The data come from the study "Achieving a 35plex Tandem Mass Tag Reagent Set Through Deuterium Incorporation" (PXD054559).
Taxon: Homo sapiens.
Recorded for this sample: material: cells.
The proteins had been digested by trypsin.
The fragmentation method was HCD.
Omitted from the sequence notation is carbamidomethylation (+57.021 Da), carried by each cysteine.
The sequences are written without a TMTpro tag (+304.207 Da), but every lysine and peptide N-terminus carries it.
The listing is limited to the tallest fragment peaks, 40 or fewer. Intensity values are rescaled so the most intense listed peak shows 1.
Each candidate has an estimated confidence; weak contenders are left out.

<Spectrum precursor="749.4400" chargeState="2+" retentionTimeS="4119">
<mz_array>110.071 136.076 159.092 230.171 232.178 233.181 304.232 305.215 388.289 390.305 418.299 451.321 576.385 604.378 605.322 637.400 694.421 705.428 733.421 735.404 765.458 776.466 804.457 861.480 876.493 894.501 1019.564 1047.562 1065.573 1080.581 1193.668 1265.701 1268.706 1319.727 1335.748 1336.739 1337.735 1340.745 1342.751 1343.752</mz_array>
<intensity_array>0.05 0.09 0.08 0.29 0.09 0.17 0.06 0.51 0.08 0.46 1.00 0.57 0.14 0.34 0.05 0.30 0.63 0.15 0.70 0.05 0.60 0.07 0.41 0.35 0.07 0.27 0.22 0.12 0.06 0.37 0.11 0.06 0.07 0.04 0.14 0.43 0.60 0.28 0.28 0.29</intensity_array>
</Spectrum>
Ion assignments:
- Imm-W, 159.092
- intact tag, 305.215
- a1, 390.305
- b1, 418.299
- y1, 451.321
- a2, 576.385
- b2, 604.378
- y2, 637.400
- y3, 694.421
- a3, 705.428
- b3, 733.421
- y4, 765.458
- a4, 776.466
- b4, 804.457
- b5, 861.480
- y5-H2O, 876.493
- y5, 894.501
- a6, 1019.564
- b6, 1047.562
- y6, 1080.581
Putative IDs:
1. LWEAGWK [secure]
Modified residues: only the fixed ones
Molecular formula: C60[13C]14H110N12[15N]4O16
Calculated monoisotopic mass: 1496.8637 Da
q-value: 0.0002
Taxon: Homo sapiens
Observed mass: 1496.865 Da
Residues the ladder does not order: none